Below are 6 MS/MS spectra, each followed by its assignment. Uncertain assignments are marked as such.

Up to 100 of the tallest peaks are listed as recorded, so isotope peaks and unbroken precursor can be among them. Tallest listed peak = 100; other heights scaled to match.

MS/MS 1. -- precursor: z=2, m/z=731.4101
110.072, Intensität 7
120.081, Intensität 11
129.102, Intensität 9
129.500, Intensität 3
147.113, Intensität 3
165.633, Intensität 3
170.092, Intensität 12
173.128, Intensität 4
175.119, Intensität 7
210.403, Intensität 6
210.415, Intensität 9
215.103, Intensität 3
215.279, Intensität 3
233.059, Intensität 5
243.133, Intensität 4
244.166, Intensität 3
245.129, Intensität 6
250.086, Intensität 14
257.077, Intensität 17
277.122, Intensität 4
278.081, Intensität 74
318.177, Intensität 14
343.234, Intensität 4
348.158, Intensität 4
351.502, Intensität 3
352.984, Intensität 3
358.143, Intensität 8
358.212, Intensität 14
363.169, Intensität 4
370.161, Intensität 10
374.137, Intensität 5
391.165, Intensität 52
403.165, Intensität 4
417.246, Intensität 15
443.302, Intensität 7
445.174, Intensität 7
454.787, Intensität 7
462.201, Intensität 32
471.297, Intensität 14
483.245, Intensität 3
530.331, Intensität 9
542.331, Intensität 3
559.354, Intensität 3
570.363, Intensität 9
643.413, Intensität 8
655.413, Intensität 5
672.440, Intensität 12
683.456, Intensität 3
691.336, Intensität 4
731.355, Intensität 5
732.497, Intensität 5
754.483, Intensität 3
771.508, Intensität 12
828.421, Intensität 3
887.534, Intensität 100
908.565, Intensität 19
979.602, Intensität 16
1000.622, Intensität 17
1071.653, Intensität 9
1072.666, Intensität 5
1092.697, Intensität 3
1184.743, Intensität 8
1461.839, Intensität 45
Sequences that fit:
1. NM(+31.99)LALPFLLVGNK - 0.85
Formula: C67H112N16O18S | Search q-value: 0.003 | Observed mass: 1460.806 Da | Order not shown by the fragments: N1-M2, P6-F7, G11-N12
Ions assigned: [(887.53, "y8"), (278.08, "b2"), (391.17, "b3"), (462.20, "b4"), (1000.62, "y9"), (417.25, "y4"), (471.30, "LPFL internal"), (250.09, "a2"), (318.18, "y3"), (358.21, "LPF internal"), (120.08, "F immonium"), (1071.65, "y10"), (129.10, "y1-H2O"), (530.33, "y5"), (570.36, "PFLLV internal"), (643.41, "y6"), (1184.74, "y11"), (445.17, "b4-NH3"), (245.13, "PF internal"), (374.14, "b3-NH3"), (363.17, "a3"), (348.16, "M(+31.99)LA internal"), (277.12, "M(+31.99)L internal"), (147.11, "y1")]

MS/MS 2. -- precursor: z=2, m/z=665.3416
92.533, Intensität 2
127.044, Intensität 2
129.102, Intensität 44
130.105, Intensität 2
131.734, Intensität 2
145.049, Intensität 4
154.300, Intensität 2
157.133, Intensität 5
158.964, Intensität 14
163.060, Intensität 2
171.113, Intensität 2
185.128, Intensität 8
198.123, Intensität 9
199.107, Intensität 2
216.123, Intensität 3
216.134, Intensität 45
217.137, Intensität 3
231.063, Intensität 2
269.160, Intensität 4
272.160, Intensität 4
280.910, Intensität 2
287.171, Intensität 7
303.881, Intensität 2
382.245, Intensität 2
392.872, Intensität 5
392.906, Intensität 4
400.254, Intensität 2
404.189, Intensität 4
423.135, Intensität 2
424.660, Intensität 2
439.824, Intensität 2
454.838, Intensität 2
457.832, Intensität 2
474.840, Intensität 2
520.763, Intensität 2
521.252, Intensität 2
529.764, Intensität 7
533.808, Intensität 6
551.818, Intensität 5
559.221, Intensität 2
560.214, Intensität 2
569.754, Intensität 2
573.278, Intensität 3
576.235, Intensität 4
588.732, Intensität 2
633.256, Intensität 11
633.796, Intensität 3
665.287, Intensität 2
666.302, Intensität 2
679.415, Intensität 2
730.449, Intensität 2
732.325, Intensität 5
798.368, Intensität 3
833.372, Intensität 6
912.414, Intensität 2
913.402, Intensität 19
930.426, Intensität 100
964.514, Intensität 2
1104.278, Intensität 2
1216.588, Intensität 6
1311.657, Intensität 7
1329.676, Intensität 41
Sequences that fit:
1. IASKPTVGGDRDN - 0.99
Formula: C54H92N18O21 | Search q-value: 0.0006 | Observed mass: 1328.669 Da | Order not shown by the fragments: G9-D10, R11-N13
Ions assigned: [(930.43, "y9"), (216.13, "SK internal"), (1329.68, "prec"), (913.40, "y9-NH3"), (633.26, "y6"), (198.12, "SK-H2O internal"), (185.13, "b2"), (287.17, "ASK internal"), (529.76, "y10²⁺"), (1216.59, "y12"), (833.37, "y8"), (157.13, "a2"), (732.33, "y7"), (404.19, "y3"), (272.16, "b3"), (269.16, "ASK-H2O internal"), (576.24, "y5"), (217.14, "SK internal iso1"), (573.28, "y11²⁺"), (521.25, "y10-NH3²⁺"), (171.11, "PT-CO internal"), (400.25, "b4"), (912.41, "y9-H2O"), (382.25, "b4-H2O"), (231.06, "y2-NH3"), (520.76, "y10-H2O²⁺"), (679.42, "b7-H2O"), (199.11, "PT internal")]

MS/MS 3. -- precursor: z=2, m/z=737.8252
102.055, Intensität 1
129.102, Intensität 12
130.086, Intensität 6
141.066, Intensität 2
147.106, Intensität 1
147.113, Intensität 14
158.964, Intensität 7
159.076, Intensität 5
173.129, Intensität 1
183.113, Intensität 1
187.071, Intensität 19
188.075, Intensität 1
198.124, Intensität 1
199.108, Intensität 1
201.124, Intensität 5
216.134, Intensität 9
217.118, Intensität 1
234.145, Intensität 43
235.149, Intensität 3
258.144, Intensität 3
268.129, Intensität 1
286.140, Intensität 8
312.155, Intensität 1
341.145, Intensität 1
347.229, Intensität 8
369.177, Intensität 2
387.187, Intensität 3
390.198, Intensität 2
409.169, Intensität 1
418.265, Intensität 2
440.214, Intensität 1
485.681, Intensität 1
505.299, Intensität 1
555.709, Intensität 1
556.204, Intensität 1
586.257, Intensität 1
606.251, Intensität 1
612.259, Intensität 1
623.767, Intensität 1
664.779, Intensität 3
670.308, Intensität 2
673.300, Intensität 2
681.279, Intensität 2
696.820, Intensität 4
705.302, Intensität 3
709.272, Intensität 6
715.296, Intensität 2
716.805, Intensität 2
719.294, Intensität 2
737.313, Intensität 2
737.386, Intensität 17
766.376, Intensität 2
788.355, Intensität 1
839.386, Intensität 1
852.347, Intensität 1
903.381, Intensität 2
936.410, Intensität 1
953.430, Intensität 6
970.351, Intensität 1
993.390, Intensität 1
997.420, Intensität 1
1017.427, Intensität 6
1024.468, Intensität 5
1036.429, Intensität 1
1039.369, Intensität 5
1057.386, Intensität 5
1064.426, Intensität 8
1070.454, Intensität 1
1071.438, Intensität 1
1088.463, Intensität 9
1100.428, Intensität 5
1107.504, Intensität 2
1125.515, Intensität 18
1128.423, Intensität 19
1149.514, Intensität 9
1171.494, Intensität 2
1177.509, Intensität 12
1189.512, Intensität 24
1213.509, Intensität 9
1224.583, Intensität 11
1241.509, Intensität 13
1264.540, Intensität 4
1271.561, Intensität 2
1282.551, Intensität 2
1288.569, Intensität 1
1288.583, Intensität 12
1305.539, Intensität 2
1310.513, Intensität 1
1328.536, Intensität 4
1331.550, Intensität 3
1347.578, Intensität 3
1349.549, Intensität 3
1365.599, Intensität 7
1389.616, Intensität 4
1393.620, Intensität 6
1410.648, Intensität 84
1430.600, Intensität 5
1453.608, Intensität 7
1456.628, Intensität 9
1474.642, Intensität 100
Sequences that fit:
1. GEVTANDM(+15.99)NSAISK with a sodium ion in place of a proton (+21.982 Da); the site is not settled - 0.90
Observed mass: 1473.636 Da
Ions assigned: [(1474.64, "prec"), (234.15, "y2"), (1189.51, "y11"), (187.07, "b2"), (1128.42, "b11"), (1125.52, "y11-CH4SO"), (147.11, "y1"), (1241.51, "b12"), (1288.58, "y12"), (129.10, "y1-H2O"), (1177.51, "b12-CH4SO"), (1224.58, "y12-CH4SO"), (1213.51, "a12"), (1088.46, "y10"), (216.13, "y2-H2O"), (347.23, "y3"), (1064.43, "b11-CH4SO"), (286.14, "b3"), (1017.43, "y9"), (953.43, "y9-CH4SO"), (130.09, "y1-NH3"), (709.27, "b7"), (1024.47, "y10-CH4SO"), (1100.43, "a11"), (159.08, "a2"), (1057.39, "b10"), (1039.37, "b10-H2O"), (1328.54, "b13"), (1264.54, "b13-CH4SO"), (258.14, "a3"), (387.19, "b4"), (235.15, "y2 iso1"), (1271.56, "y12-NH3"), (766.38, "y7"), (1171.49, "y11-H2O"), (418.27, "y4"), (903.38, "y8"), (369.18, "b4-H2O"), (681.28, "a7"), (217.12, "y2-NH3"), (505.30, "y5"), (440.21, "b5-H2O"), (188.08, "b2 iso1"), (839.39, "y8-CH4SO"), (993.39, "b10-CH4SO"), (1070.45, "y10-H2O"), (1071.44, "y10-NH3"), (102.06, "E immonium"), (268.13, "b3-H2O"), (586.26, "y11-H2O²⁺"), (970.35, "b9")]

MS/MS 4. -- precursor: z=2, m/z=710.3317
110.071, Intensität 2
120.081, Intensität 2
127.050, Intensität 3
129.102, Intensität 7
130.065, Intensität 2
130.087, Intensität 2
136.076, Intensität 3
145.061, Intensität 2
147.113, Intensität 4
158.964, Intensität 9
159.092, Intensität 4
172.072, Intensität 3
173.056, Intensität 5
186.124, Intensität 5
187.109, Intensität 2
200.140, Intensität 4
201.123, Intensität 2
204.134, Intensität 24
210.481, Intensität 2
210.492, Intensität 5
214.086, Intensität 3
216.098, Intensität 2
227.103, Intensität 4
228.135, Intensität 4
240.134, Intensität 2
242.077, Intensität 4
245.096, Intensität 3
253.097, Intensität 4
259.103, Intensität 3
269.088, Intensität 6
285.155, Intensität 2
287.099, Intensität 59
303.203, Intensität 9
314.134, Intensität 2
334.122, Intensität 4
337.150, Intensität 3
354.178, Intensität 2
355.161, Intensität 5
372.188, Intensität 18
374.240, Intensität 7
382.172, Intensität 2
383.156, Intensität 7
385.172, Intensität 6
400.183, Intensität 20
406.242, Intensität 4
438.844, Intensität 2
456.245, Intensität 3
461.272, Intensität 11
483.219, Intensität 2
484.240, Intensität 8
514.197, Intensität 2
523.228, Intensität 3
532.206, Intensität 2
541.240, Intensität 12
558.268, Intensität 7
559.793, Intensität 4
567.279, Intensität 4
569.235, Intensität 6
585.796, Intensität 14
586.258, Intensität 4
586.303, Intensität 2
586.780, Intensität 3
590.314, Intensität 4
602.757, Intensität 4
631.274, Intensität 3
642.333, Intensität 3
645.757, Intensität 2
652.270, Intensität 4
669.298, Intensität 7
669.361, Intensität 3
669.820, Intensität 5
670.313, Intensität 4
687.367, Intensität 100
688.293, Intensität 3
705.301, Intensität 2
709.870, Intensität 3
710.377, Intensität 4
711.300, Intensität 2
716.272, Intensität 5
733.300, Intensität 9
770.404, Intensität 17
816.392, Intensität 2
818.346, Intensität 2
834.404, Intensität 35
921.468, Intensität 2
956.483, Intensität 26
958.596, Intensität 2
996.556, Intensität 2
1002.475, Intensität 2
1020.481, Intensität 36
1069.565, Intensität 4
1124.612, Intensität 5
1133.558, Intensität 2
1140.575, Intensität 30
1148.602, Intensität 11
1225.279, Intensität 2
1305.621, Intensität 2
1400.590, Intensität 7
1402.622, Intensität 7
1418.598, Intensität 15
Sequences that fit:
1. N(+0.98)GNLWM(+15.99)PESAVGK - 0.75
2. NGN(+0.98)LWM(+15.99)PESAVGK - 0.25
The doubt is over which residue is modified.
Observed mass: 1418.649 Da
Ions assigned, assuming the first: [(687.37, "y7"), (287.10, "b3"), (1020.48, "y9"), (834.40, "y8"), (956.48, "y9-CH4SO"), (204.13, "y2"), (400.18, "b4"), (372.19, "a4"), (770.40, "y8-CH4SO"), (461.27, "y5"), (733.30, "b6"), (303.20, "y3"), (484.24, "PESAV internal"), (129.10, "y1-H2O"), (558.27, "a5"), (383.16, "b4-NH3"), (669.30, "b6-CH4SO"), (374.24, "y4"), (385.17, "PESA internal"), (569.24, "b5-NH3"), (269.09, "b3-H2O"), (173.06, "b2"), (716.27, "b6-NH3"), (186.12, "y2-H2O"), (1069.57, "y10-CH4SO"), (147.11, "y1"), (228.14, "NL internal"), (586.26, "b5"), (200.14, "NL-CO internal"), (334.12, "WM(+15.99) internal"), (159.09, "W immonium"), (590.31, "y6"), (227.10, "PE internal"), (669.36, "y7-H2O"), (172.07, "GN internal"), (259.10, "a3"), (245.10, "M(+15.99)P internal"), (382.17, "b4-H2O"), (130.09, "y1-NH3"), (705.30, "a6"), (187.11, "y2-NH3"), (1133.56, "y10"), (816.39, "y8-H2O"), (285.16, "GNL internal"), (145.06, "a2"), (1002.48, "y9-H2O"), (314.13, "PES internal")]

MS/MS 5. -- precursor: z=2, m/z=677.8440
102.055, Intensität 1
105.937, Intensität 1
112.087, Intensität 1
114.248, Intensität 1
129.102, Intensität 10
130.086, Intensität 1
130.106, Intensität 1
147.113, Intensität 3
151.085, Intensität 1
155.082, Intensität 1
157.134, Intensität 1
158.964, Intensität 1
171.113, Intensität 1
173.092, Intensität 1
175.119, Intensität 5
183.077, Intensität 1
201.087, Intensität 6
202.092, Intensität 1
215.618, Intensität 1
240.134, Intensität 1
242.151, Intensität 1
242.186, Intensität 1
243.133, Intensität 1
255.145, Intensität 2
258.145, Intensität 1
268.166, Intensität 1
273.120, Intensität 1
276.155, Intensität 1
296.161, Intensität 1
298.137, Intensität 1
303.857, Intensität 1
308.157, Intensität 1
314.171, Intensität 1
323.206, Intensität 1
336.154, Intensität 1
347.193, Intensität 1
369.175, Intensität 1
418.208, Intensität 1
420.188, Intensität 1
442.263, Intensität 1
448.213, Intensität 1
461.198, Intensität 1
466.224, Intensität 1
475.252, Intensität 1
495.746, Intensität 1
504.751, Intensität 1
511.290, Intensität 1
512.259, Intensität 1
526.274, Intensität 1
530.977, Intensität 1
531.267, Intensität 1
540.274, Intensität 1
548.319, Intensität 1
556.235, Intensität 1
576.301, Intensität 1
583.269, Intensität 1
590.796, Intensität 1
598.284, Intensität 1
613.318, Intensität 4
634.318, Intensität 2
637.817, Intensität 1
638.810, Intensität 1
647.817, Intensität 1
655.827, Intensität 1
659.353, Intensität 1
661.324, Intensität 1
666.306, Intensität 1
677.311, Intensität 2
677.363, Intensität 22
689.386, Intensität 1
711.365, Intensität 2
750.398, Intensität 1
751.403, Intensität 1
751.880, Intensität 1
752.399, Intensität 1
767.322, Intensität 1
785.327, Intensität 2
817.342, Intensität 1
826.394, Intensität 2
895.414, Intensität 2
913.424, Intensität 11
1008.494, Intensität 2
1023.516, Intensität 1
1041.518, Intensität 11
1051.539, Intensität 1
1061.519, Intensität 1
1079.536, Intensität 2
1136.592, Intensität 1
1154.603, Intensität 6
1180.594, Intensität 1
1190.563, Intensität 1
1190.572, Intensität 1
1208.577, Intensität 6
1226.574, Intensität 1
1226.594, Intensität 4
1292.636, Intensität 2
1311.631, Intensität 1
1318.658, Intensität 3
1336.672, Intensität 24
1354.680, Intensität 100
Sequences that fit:
1. EAIKSDITQAEK with a sodium ion in place of a proton (+21.982 Da) (unlocalised) - 0.90
Observed mass: 1353.673 Da
Ions assigned: [(1354.68, "prec"), (1041.52, "y9"), (913.42, "y8"), (129.10, "y1-H2O"), (1208.58, "b11"), (1154.60, "y10"), (201.09, "b2"), (613.32, "y11²⁺"), (147.11, "y1"), (895.41, "y8-H2O"), (826.39, "y7"), (1008.49, "b9"), (1079.54, "b10"), (173.09, "a2"), (130.09, "y1-NH3"), (258.15, "y2-H2O"), (276.16, "y2"), (1190.57, "b11-H2O"), (347.19, "y3"), (183.08, "b2-H2O"), (1136.59, "y10-H2O"), (1051.54, "a10"), (666.31, "b6"), (540.27, "b10²⁺"), (102.06, "a1"), (504.75, "b9²⁺"), (495.75, "b9-H2O²⁺"), (689.39, "y6"), (1061.52, "b10-H2O"), (130.11, "y1-H2O iso1"), (475.25, "y4"), (511.29, "b5-H2O"), (1023.52, "y9-H2O"), (512.26, "y9-H2O²⁺"), (448.21, "y8-H2O²⁺"), (442.26, "b4"), (314.17, "b3"), (576.30, "y5"), (466.22, "IKSD(+21.98) internal"), (296.16, "b3-H2O"), (202.09, "b2 iso1"), (531.27, "b10-H2O²⁺")]

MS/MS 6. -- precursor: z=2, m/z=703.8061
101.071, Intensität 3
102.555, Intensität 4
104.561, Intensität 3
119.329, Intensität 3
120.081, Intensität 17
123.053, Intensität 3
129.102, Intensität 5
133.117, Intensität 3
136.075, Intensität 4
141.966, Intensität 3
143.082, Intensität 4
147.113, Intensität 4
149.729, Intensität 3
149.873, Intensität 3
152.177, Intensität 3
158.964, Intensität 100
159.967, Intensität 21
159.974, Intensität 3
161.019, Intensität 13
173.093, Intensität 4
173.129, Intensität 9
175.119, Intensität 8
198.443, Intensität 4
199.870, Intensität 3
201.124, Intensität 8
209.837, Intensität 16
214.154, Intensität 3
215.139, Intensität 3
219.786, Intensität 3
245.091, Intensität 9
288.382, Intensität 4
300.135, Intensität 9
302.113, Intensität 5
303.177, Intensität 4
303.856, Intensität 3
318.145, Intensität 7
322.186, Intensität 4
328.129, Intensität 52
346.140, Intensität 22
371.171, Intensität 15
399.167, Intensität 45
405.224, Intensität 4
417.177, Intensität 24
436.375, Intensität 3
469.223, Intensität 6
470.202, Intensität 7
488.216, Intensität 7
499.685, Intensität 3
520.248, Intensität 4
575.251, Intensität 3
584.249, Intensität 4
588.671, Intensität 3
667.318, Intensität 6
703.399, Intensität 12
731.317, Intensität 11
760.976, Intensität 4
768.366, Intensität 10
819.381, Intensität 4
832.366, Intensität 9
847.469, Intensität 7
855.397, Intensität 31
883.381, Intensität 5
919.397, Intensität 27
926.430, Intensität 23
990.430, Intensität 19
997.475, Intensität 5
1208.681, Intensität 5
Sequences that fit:
1. FN(-17.03)TAASTFDM(+15.99)FR - 0.75
Observed mass: 1405.598 Da
Ions assigned: [(328.13, "b3-H2O"), (399.17, "b4-H2O"), (855.40, "y7-CH4SO"), (919.40, "y7"), (417.18, "b4"), (926.43, "y8-CH4SO"), (346.14, "b3"), (990.43, "y8"), (120.08, "F immonium"), (731.32, "y5"), (768.37, "y6-CH4SO"), (245.09, "b2"), (832.37, "y6"), (175.12, "y1"), (318.15, "a3"), (488.22, "b5"), (470.20, "b5-H2O"), (667.32, "y5-CH4SO"), (469.22, "y3"), (997.48, "y9-CH4SO"), (322.19, "y2"), (584.25, "y4"), (405.22, "y3-CH4SO"), (520.25, "y4-CH4SO"), (143.08, "AA internal"), (173.09, "TA internal"), (575.25, "b6")]

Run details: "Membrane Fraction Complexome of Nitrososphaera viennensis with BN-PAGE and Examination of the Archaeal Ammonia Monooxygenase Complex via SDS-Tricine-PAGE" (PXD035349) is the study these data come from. The sample was taken from Nitrososphaera viennensis EN76. The study characterises the membrane protein complexes of the ammonia-oxidizing archaeon Nitrososphaera viennensis to determine the subunit composition of the ammonia monooxygenase (AMO) complex. Membrane proteins from bioreactor-grown cells were separated by blue native PAGE, and gel bands were analysed by proteomics. The main AMO band was further resolved by SDS-Tricine-PAGE, and an AmoC band was digested with trypsin, chymotrypsin or GluC to distinguish AmoC homologs. The protease here was trypsin. The instrument in this experiment was Q Exactive HF. Where isotope peaks gave a fragment's charge, it was converted to its singly charged m/z.